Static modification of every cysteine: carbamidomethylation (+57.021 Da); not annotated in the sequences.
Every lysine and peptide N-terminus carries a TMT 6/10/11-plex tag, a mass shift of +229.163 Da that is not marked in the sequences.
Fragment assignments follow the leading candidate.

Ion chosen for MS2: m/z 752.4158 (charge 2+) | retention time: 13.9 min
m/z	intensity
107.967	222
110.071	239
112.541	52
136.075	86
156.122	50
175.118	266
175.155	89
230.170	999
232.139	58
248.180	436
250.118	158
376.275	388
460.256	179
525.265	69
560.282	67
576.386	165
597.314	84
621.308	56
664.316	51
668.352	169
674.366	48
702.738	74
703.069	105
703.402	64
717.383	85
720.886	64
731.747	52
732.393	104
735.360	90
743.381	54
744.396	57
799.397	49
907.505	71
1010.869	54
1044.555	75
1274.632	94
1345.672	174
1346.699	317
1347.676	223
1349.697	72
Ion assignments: 110.071: immonium H, 230.170: whole tag, 376.275: y1, 460.256: b2, 576.386: y3, 597.314: b3, 668.352: b4, 799.397: b5, 907.505: y6, 1044.555: y7
First choice: TEHAMESLK
ID confidence: firm
PTMs: only the fixed ones
Theoretical neutral mass: 1502.8169 Da
Error: +0.1 ppm
Cleavages seen: 6 of 8
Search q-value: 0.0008
Measured neutral mass: 1502.817 Da
Residues whose order the peaks leave open: T1-E2, S7-L8

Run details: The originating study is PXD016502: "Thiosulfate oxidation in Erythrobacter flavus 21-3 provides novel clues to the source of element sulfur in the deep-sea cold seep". The sample derives from Qipengyuania flava. The sample: strain: 21-3; genome: CP032228; material: cells; genotype: wild type; medium: 2216E marine broth in artificial seawater. Cleavage enzyme: trypsin. The peptide ions were fragmented by HCD; the mass spectrometer was Q Exactive Plus.